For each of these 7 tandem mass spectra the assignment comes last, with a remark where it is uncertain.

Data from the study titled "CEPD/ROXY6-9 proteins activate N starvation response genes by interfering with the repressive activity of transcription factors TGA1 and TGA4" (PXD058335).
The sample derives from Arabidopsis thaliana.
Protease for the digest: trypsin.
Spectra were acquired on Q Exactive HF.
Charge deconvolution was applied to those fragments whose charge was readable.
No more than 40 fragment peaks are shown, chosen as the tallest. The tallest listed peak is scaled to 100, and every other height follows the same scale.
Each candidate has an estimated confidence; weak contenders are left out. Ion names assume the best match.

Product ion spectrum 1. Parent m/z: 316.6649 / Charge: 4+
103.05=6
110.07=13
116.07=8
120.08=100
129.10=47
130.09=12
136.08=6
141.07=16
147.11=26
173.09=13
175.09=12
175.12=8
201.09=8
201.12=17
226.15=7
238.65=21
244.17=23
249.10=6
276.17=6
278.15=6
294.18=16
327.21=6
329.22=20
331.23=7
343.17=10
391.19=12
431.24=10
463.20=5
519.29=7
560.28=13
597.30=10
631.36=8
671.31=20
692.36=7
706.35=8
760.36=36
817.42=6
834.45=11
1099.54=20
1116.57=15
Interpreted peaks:
y1: 147.11
y2: 294.18
y3: 431.24
y4: 560.28
y6: 760.36
y9: 1116.57
b2: 276.17
b3: 391.19
y1-18: 129.10
y1-17: 130.09
y5-18(2+): 343.17
int GE[Methyl]-28: 173.09
int GE[Methyl]: 201.09
imm. H: 110.07
imm. F: 120.08
Candidates, best first:
1) FKDLGE[Methyl]EHFK	leaning, 75%
2) other	doubtful, 25%
Measured neutral mass: 1262.630 Da

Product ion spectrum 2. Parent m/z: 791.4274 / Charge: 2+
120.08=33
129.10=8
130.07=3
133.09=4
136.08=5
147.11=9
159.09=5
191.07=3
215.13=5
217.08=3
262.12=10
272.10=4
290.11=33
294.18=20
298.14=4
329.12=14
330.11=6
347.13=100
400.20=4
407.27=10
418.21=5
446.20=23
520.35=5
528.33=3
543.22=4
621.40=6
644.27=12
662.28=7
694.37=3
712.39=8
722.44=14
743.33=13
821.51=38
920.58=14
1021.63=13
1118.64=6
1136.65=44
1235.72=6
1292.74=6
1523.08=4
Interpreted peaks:
y1: 147.11
y2: 294.18
y3: 407.27
y4: 520.35
y5: 621.40
y6: 722.44
y7: 821.51
y8: 920.58
y9: 1021.63
y10: 1136.65
y11: 1235.72
y12: 1292.74
b2: 290.11
b3: 347.13
b4: 446.20
b6: 662.28
y1-18: 129.10
y10-18: 1118.64
b2-18: 272.10
b3-18: 329.12
b3-17: 330.11
b5-18: 543.22
b6-18: 644.27
b7-18: 743.33
a2: 262.12
a4: 418.21
int DT: 217.08
imm. F: 120.08
Candidates, best first:
1) [Formyl]-NFGVDTVVTTLIFK	fairly confident, 85%
2) other	doubtful, 15%
Chemical formula: C74H116N16O22
Share of listed intensity explained: 90%
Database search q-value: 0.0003
Measured neutral mass: 1580.840 Da
Residues the ladder does not order: N1-F2

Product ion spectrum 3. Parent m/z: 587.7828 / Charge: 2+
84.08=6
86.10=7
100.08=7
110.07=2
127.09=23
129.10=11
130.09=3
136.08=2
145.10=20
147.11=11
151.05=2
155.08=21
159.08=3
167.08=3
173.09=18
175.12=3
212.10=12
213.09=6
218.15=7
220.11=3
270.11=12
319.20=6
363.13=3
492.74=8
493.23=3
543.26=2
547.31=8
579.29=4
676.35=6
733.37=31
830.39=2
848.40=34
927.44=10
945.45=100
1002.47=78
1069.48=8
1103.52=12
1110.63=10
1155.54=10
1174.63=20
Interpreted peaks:
y1: 147.11
y2: 218.15
y3: 319.20
y5: 547.31
y6: 676.35
y7: 733.37
y8: 848.40
y9: 945.45
y10: 1002.47
y11: 1103.52
b2: 173.09
y1-18: 129.10
y1-17: 130.09
y8-18: 830.39
y9-18: 927.44
y10-18(2+): 492.74
y10-17(2+): 493.23
y11-18(2+): 543.26
b2-18: 155.08
b3-18: 212.10
a2: 145.10
int TG: 159.08
int PD: 213.09
int GPD: 270.11
imm. K-17: 84.08
imm. L/I: 86.10
Candidates, best first:
1) ATGPDGES[Formyl]LTAK	fairly confident, 85%
2) other	doubtful, 15%
Chemical formula: C48H79N13O21
Share of listed intensity explained: 81%
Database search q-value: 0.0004
Measured neutral mass: 1173.551 Da
Residues the ladder does not order: S8-L9

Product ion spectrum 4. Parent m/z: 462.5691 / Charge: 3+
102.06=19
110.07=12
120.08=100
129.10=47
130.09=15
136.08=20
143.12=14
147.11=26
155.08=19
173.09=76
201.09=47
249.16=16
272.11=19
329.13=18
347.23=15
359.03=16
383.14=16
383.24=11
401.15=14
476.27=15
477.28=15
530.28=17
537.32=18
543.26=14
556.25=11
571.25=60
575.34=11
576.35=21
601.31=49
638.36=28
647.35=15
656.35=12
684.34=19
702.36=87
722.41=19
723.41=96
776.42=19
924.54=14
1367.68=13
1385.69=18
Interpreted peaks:
y1: 147.11
y3: 383.24
y4: 530.28
y5: 601.31
y6: 702.36
b2: 272.11
b3: 401.15
b5: 571.25
b6: 684.34
y1-18: 129.10
y1-17: 130.09
y5-64: 537.32
y6-64: 638.36
b3-18: 383.14
a5: 543.26
prec: 1385.69
imm. E: 102.06
imm. H: 110.07
Candidates, best first:
1) C[Pyro-carbamidomethyl]KELGITAM[Oxidation]HVK	leaning, 75%
2) other	doubtful, 25%
Measured neutral mass: 1384.685 Da

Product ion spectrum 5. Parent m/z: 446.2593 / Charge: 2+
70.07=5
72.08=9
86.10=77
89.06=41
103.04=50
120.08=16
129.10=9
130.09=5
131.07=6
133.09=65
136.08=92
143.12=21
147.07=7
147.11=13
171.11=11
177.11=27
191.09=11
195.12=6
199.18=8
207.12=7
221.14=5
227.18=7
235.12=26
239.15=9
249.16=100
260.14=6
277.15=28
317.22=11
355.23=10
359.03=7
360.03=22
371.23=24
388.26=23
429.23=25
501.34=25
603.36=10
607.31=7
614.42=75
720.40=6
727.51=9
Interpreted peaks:
y1: 147.11
y5: 607.31
y6: 720.40
b2: 171.11
b4: 371.23
y1-18: 129.10
y1-17: 130.09
a2: 143.12
imm. L/I: 86.10
Candidates, best first:
1) GLLSMIEK at M+1	leaning, 70%
2) other	doubtful, 30%
Measured neutral mass: 890.504 Da (M+1 peak)

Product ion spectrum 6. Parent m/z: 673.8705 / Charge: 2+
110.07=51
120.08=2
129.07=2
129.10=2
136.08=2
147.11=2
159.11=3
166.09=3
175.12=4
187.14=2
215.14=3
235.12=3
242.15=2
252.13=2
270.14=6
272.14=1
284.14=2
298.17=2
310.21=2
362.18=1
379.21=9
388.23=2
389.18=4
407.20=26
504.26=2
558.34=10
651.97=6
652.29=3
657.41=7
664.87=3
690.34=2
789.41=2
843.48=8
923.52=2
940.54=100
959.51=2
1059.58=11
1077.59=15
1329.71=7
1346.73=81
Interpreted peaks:
y1: 175.12
y3: 388.23
y5: 558.34
y6: 657.41
y7: 843.48
y8: 940.54
y9: 1077.59
b2: 270.14
b3: 407.20
b4: 504.26
b5: 690.34
b8: 959.51
y2-17: 272.14
y8-17: 923.52
b2-18: 252.13
a2: 242.15
a3: 379.21
prec-18(2+): 664.87
prec: 1346.73
int HP: 235.12
int PW: 284.14
imm. H: 110.07
Candidates, best first:
1) [Formyl]-LQHPWVGIVNR	fairly confident, 85%
2) other	doubtful, 15%
Chemical formula: C62H95N19O15
Share of listed intensity explained: 85%
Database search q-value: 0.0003
Measured neutral mass: 1345.726 Da
Residues the ladder does not order: L1-Q2, G7-I8, V9-N10

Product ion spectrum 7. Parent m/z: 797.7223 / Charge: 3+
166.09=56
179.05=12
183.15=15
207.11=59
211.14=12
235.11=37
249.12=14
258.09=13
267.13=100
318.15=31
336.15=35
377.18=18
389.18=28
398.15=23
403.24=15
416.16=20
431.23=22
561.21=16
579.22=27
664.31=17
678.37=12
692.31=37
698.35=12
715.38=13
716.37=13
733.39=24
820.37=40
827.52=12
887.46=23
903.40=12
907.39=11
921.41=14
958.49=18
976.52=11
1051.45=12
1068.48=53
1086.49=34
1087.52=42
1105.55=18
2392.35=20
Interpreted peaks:
y1: 166.09
y2: 267.13
y9: 1086.49
b2: 235.11
b3: 336.15
b7: 733.39
b11: 1105.55
y2-18: 249.12
y3-18: 377.18
y9-18: 1068.48
b3-18: 318.15
b4-18: 431.23
b7-18: 715.38
b9-18: 887.46
a2: 207.11
int PC[Carbamidomethyl]: 258.09
int PC[Carbamidomethyl]GT: 416.16
int PC[Carbamidomethyl]GTY: 579.22
int PC[Carbamidomethyl]GTYL: 692.31
Candidates, best first:
1) SFTIANVTAAELSPC[Carbamidomethyl]GTYLQTF	fairly confident, 90%
Chemical formula: C107H163N25O35S
Share of listed intensity explained: 63%
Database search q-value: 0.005
Measured neutral mass: 2390.145 Da
Residues the ladder does not order: S1-F2, I4-V7, T8-E11, L12-S13, P14-Q20